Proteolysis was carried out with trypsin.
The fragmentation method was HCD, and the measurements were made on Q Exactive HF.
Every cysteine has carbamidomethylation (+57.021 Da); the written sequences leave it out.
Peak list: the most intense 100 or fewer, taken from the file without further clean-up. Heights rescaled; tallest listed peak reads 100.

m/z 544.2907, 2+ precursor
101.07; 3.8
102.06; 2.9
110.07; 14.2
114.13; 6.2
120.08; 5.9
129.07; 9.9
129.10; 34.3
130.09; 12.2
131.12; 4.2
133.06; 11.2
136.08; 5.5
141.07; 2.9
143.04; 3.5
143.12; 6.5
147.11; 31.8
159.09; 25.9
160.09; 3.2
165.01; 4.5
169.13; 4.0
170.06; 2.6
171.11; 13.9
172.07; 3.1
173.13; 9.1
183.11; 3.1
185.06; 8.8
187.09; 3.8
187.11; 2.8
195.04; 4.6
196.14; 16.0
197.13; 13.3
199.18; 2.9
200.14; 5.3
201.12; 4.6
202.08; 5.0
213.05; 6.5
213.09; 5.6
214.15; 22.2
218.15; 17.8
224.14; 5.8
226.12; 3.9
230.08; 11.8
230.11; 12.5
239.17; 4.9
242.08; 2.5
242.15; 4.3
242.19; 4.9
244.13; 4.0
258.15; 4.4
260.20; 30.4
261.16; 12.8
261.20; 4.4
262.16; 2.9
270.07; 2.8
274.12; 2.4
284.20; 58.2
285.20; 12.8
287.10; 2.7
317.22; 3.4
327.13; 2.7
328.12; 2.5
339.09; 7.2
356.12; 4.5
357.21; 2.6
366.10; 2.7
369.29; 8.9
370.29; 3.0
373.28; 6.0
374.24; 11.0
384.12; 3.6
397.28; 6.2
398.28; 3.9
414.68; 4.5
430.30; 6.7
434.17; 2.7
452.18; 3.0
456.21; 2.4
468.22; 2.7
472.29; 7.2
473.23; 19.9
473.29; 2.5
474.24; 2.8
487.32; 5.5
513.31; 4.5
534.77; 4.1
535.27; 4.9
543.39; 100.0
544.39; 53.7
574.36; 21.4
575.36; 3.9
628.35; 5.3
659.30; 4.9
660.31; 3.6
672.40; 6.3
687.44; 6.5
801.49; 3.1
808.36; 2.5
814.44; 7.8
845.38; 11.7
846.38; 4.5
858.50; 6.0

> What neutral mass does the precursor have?
Evaluating 2 × (m/z − 1.00728) gives 1086.567 Da.

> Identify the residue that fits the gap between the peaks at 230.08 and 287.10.
The separation is 57.02, consistent with glycine (G) at residue mass 57.02.

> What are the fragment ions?
* 147.11 = y1 +K
* 218.15 = y2 +A
* 317.22 = y3 +V
* 374.24 = y4 +G
* 487.32 = y5 +L
* 574.36 = y6 +S
* 687.44 = y7 +I
* 858.50 = y9 +GN
* 230.08 = b2 +DN
* 287.10 = b3 +G
* 129.10 = y1-18
* 130.09 = y1-17
* 200.14 = y2-18
* 201.12 = y2-17
* 357.21 = y4-17
* 213.05 = b2-17
* 270.07 = b3-17
* 384.12 = b4-17
* 202.08 = a2
* 258.15 = SLG internal
* 575.36 = y6 iso1

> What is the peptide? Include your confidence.
DNGNISLGVAK
Chance of being right: 99%

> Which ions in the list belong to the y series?
y1, y2, y3, y4, y5, y6, y7 and y9.